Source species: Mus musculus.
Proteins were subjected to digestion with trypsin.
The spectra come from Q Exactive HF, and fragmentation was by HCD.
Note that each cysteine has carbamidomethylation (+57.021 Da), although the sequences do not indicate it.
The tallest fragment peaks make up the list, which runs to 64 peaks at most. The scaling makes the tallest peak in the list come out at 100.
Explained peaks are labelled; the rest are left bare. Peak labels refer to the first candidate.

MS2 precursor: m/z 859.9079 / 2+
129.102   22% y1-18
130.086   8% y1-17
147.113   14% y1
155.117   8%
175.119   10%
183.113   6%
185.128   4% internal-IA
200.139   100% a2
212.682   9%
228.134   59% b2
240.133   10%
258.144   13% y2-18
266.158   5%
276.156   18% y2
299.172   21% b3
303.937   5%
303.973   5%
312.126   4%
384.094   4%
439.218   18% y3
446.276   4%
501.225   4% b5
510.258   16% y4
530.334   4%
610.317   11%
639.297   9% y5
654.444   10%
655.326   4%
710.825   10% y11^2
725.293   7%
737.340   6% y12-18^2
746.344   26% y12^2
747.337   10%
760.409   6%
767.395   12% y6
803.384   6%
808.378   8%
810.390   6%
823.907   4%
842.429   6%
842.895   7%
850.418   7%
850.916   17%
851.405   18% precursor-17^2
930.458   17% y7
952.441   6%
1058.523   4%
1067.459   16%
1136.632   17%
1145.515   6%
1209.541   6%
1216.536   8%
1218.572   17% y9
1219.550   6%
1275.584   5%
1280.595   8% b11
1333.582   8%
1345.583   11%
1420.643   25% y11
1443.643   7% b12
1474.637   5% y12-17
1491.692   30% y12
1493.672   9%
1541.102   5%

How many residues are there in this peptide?
14 residues in total.

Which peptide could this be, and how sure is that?
1. NIASDCKYKEAYEK - secure

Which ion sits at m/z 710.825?
m/z 710.825: y11^2, the last 11 residues (SDCKYKEAYEK), charge 2+.

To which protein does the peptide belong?
Nebulin (Neb, A0A571BF58), residues 1564 to 1577.

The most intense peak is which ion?
mz=200.139; ion=a2; description=the first 2 residues (NI), charge 1+, minus CO

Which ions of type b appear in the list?
b2, b3, b5, b11 and b12.